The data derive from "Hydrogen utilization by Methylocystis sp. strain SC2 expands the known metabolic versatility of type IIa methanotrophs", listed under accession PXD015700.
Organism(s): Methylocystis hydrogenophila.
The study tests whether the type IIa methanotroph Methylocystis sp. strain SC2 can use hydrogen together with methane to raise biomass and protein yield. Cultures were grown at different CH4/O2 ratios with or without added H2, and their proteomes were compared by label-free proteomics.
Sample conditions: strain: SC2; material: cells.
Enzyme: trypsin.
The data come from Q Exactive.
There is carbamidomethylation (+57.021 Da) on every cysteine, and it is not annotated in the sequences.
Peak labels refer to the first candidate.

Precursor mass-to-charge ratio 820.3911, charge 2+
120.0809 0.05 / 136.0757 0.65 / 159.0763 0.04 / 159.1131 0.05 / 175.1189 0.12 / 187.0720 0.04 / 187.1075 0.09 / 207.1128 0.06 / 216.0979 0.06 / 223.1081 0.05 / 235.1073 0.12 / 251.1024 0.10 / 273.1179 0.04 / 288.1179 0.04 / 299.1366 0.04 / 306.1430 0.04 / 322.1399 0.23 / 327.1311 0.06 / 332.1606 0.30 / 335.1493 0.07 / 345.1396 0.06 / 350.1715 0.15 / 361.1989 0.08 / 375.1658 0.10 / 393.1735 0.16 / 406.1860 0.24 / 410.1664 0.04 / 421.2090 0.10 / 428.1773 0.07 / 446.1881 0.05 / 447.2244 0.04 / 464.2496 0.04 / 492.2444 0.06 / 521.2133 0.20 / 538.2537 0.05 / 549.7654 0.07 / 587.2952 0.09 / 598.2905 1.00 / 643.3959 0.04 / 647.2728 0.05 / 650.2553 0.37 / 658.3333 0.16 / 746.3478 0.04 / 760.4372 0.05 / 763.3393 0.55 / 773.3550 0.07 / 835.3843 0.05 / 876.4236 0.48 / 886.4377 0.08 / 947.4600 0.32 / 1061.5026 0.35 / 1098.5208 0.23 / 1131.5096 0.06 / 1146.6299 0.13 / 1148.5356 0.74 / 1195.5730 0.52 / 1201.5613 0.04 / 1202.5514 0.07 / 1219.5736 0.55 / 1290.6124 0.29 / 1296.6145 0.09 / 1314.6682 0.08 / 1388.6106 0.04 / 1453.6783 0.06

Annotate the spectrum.
175.1189 y1 | 335.1493 y2 | 406.1860 y3 | 521.2133 y4 | 650.2553 y5 | 763.3393 y6 | 876.4236 y7 | 947.4600 y8 | 1061.5026 y9 | 1148.5356 y10 | 1219.5736 y11 | 1290.6124 y12 | 1453.6783 y13 | 187.1075 b2 | 350.1715 b3 | 421.2090 b4 | 492.2444 b5 | 1131.5096 y10-NH3 | 1201.5613 y11-H2O | 1202.5514 y11-NH3 | 332.1606 b3-H2O | 746.3478 b8-H2O | 159.1131 a2 | 464.2496 a5 | 159.0763 int AS | 187.0720 int DA | 207.1128 int YA-CO | 223.1081 int SY-CO | 235.1073 int YA | 251.1024 int SY | 273.1179 int ASN | 306.1430 int YAA | 322.1399 int SYA | 393.1735 int SYAA | 136.0757 imm. Y

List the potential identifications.
VSYAASNALLEDACR - 0.99

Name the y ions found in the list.
y1, y2, y3, y4, y5, y6, y7, y8, y9, y10, y11, y12 and y13.

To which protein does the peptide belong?
Aminotransferase (EHO51_08570, A0A3G8M4Z8, Methylocystis rosea), residues 376 to 390; number of other genes with the same peptide: 1.

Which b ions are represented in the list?
b2, b3, b4 and b5.

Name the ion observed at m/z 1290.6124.
m/z 1290.6124 represents y12, namely the last 12 residues (AASNALLEDACR), charge 1+.